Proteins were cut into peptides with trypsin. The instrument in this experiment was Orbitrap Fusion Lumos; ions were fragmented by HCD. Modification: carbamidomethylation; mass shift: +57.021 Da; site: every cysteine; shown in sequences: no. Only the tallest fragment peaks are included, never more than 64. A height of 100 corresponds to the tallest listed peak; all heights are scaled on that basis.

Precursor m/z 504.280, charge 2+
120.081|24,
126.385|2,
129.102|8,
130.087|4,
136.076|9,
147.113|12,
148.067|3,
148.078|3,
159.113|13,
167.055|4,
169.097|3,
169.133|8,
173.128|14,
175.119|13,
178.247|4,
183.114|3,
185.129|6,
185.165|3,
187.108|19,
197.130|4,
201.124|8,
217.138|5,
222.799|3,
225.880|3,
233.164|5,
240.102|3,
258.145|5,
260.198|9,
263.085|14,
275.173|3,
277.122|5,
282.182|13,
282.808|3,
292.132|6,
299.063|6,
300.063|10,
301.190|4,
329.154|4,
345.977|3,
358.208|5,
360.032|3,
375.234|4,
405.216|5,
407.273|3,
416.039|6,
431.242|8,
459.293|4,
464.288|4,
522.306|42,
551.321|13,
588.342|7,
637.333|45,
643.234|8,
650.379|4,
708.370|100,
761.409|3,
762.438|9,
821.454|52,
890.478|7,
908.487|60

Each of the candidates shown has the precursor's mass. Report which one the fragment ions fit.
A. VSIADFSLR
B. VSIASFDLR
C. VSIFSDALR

Answer: A

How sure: high
Fragment ions:
120.081  Imm-F
159.113  a2
169.097  b2-H2O
173.128  internal-SI-CO
175.119  y1
183.114  internal-SI-H2O
185.129  internal-IA
187.108  b2
201.124  internal-SI
282.182  b3-H2O
358.208  y3-NH3
375.234  y3
522.306  y4
637.333  y5
708.370  y6
821.454  y7
890.478  y8-H2O
908.487  y8